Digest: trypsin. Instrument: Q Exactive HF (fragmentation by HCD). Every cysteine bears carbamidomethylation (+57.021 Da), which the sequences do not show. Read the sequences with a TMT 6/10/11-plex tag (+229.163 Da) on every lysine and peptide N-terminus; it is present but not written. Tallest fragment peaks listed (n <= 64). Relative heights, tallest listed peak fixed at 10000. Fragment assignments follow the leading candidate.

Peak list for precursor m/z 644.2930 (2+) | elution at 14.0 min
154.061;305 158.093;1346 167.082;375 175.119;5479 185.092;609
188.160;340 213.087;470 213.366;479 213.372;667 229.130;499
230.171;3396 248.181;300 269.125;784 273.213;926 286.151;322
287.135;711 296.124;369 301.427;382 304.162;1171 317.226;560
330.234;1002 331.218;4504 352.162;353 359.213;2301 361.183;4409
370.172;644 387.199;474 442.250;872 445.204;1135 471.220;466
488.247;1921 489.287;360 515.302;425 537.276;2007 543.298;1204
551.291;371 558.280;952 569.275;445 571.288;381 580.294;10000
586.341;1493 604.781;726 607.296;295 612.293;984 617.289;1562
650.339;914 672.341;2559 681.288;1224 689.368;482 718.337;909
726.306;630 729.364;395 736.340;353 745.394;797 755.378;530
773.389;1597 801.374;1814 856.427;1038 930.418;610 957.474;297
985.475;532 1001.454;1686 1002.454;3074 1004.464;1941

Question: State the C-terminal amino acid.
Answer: That is arginine (R).

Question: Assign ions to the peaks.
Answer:
175.119: y1
304.162: y2
681.288: y5
359.213: b1
607.296: b3
736.340: b4
158.093: y1-NH3
286.151: y2-H2O
287.135: y2-NH3
387.199: y3-CH4SO
488.247: y4-CH4SO
617.289: y5-CH4SO
718.337: y6-CH4SO
442.250: b2-CH4SO
543.298: b3-CH4SO
672.341: b4-CH4SO
773.389: b5-CH4SO
331.218: a1
612.293: p-CH4SO++
230.171: intact tag

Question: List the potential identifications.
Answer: EM(+15.99)TETM(+15.99)ER
Posterior probability: 99%